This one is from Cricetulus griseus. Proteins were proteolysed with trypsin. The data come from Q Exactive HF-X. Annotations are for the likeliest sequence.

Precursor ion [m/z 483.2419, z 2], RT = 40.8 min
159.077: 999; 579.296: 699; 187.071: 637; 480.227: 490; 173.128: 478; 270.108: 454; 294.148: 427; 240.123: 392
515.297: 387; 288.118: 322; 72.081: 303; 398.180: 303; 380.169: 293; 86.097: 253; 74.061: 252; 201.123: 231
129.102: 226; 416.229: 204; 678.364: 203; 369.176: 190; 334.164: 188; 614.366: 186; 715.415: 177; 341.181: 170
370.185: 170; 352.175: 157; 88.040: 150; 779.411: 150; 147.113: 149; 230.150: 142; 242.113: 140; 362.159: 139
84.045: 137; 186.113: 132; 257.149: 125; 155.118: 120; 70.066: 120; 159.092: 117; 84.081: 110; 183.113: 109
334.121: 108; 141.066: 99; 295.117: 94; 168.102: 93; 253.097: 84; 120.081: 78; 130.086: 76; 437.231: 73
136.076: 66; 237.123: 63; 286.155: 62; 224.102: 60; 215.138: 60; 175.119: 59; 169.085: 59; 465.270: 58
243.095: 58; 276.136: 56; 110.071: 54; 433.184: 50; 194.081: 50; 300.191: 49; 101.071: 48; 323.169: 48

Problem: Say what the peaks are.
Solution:
159.077	a2
579.296	y4
187.071	b2
480.227	y3
173.128	internal TV-CO
270.108	b3-H2O
294.148	y2
515.297	y4-CH4SO
288.118	b3
72.081	imm V
74.061	imm T
201.123	internal TV
129.102	y1-H2O
416.229	y3-CH4SO
678.364	y5
369.176	b4-H2O
614.366	y5-CH4SO
715.415	y6-CH4SO
88.040	a1
779.411	y6
147.113	y1
230.150	y2-CH4SO
159.092	imm W
84.081	imm K-NH3
183.113	internal TV-H2O
334.121	internal WM[Oxidation]
130.086	y1-NH3
286.155	internal VW
276.136	y2-H2O
300.191	internal TVV

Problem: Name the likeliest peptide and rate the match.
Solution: N[Deamidated]ATVVWM[Oxidation]K, 99%

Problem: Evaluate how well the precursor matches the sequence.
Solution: Compared with the calculated m/z (483.2417), the error amounts to +0.5 ppm.

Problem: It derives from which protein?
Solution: CD166 antigen (Alcam, G3HRF8), residues 361 to 368 (other genes whose proteins hold it: 1).